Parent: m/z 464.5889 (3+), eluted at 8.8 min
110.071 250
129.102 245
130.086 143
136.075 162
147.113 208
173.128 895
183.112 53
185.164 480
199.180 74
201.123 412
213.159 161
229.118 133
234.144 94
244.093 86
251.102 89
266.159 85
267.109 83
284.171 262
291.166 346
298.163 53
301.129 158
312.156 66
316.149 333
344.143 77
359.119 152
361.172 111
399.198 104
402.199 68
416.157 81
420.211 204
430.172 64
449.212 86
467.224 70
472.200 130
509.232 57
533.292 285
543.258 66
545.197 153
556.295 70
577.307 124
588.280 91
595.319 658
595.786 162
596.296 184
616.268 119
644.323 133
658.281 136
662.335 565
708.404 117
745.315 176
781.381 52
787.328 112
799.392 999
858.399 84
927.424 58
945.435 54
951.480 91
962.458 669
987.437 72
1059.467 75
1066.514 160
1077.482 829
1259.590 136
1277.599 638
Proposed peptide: VIIDDQLPVDHK (99%)
Modified residues: none | Molecular formula: C62H102N16O20 | Monoisotopic mass: 1390.7456 Da | Intensity explained: 28% | Bond coverage: 9 of 11 | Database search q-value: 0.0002 | Measured neutral mass: 1390.745 Da
Peak labels:
H immonium	110.071
y(1)-H2O+	129.102
y(1)-NH3+	130.086
y(1)+	147.113
a(2)+	185.164
b(2)+	213.159
y(2)-H2O+	266.159
y(2)+	284.171
y(5)++	298.163
int. PVD	312.156
int. IDD	344.143
int. DDQ	359.119
y(3)+	399.198
int. PVDH	449.212
int. IDDQ	472.200
b(5)+	556.295
y(5)-H2O+	577.307
y(5)+	595.319
y(6)+	708.404
y(8)+	951.480
y(9)+	1066.514

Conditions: Enzyme used for proteolysis: trypsin. Instrument: Orbitrap Fusion Lumos.